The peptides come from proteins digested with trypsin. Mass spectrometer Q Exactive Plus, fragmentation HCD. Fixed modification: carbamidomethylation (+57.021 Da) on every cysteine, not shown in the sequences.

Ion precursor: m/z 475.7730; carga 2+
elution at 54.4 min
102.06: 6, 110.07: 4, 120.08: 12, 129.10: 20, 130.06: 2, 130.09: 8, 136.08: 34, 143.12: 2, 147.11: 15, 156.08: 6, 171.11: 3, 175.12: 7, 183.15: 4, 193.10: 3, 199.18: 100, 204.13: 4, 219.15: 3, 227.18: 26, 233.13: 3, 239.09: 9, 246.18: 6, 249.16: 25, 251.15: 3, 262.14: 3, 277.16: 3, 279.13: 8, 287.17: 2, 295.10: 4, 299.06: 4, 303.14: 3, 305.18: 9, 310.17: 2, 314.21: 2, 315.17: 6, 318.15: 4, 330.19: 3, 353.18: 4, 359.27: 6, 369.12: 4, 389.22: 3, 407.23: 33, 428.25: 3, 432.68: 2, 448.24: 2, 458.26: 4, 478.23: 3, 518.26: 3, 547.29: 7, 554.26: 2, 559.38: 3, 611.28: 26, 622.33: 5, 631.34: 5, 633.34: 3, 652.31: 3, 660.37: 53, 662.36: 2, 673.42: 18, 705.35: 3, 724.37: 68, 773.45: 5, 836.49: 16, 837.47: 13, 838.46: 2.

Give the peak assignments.
ion	m/z
y1	147.11
y3	407.23
y4	554.26
y5	611.28
y6	724.37
b2	227.18
y1-H2O	129.10
y1-NH3	130.09
y3-H2O	389.22
y5-CH4SO	547.29
y6-CH4SO	660.37
y7-CH4SO	773.45
a2	199.18
internal IG-CO	143.12
internal IG	171.11
internal IGM(+15.99)	318.15
immonium Y	136.08

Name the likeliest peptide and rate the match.
LIIGM(+15.99)PYK
Posterior probability: 98%

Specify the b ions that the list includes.
b2.

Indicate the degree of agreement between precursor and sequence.
The theoretical value, m/z 475.7726, yields a relative error of +0.8 ppm.